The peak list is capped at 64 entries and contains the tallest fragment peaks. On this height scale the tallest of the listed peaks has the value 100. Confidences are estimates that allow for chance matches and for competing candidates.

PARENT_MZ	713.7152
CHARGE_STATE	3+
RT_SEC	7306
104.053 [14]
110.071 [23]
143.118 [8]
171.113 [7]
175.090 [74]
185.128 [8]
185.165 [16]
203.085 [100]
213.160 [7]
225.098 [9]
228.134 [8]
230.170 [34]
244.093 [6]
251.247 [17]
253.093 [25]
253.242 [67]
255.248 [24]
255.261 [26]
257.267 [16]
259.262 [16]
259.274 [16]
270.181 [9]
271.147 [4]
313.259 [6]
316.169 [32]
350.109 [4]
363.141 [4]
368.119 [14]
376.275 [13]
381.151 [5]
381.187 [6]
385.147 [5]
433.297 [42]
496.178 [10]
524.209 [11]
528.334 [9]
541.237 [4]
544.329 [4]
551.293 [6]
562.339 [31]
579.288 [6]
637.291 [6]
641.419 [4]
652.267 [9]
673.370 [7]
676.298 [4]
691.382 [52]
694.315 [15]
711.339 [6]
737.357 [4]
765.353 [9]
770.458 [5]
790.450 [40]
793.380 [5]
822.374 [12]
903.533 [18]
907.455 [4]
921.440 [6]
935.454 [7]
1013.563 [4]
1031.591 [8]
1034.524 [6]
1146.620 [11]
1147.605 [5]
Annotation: y1 at 376.275 | y2 at 433.297 | y3 at 562.339 | y4 at 691.382 | y5 at 790.450 | y6 at 903.533 | y7 at 1031.591 | y8 at 1146.620 | b2 at 203.085 | b3 at 316.169 | y3-H2O at 544.329 | y4-H2O at 673.370 | a2 at 175.090 | int GL-CO at 143.118 | int GL at 171.113 | int AL at 185.128 | int LV-CO at 185.165 | int LV at 213.160 | int DH-CO at 225.098 | int GLG at 228.134 | int DQ at 244.093 | int DH at 253.093 | int LVG at 270.181 | int DHD at 368.119 | int HDQ at 381.151 | int DHDQ at 496.178 | Imm-M at 104.053 | Imm-H at 110.071 | whole tag at 230.170
Interpretation: MALVGLGVDHDQLVEEGK(tmt) (confidence 0.99)
Calculated mass: 2138.1244 Da | Matched intensity: 64% | Bond coverage: 10 of 17 | Neutral mass: 2138.124 Da | Order not shown by the fragments: M1-A2, V4-H10

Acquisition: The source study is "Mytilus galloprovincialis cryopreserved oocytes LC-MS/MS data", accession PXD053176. Organism(s): Mytilus galloprovincialis. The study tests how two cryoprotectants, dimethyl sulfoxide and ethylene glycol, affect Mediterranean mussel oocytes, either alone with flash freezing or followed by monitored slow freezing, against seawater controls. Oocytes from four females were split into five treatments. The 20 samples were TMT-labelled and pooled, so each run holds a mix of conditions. Sample details: material: oocytes; multiplexed conditions: seawater control, DMSO 1.5 M, ethylene glycol 1.5 M, each cryoprotectant with flash freezing or monitored slow freezing; fraction: 3. The digesting enzyme was trypsin. Which instrument? LTQ Orbitrap Elite.